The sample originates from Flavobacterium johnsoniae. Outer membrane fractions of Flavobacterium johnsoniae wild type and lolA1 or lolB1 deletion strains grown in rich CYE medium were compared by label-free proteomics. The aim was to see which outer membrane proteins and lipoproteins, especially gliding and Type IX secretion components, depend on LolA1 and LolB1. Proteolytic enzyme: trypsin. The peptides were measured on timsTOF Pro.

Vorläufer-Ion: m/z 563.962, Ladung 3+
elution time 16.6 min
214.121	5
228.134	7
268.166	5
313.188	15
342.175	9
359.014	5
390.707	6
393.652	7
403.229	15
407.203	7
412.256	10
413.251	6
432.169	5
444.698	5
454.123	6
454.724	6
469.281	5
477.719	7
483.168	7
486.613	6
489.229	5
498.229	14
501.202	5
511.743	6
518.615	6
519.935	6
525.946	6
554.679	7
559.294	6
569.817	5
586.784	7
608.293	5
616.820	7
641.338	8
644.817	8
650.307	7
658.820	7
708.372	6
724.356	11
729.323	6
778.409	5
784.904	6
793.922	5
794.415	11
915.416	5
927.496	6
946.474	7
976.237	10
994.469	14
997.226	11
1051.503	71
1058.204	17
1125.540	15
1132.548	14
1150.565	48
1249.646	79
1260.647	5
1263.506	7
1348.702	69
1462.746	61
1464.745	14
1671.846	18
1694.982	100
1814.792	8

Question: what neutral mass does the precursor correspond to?
1688.864 Da, obtained as 3 × (m/z − 1.00728).

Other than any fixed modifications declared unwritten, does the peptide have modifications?
Modifications to report: none.

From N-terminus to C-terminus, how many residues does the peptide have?
16 residues in total.

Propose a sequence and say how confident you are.
NLNVVVGSEHTHGAQK
Confidence: 0.99
Runners-up: -

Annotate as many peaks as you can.
y_4 = 403.229 | y_6 = 641.338 | y_7 = 778.409 | y_9 = 994.469 | y_10 = 1051.503 | y_12 = 1249.646 | y_13 = 1348.702 | y_14 = 1462.746 | y_15 3+ = 525.946 | b_2 = 228.134 | b_3 = 342.175 | b_11 = 1150.565 | y_9-NH3 2+ = 489.229 | y_11-H2O = 1132.548 | int(NV) = 214.121 | int(NVV) = 313.188 | int(NVVV) = 412.256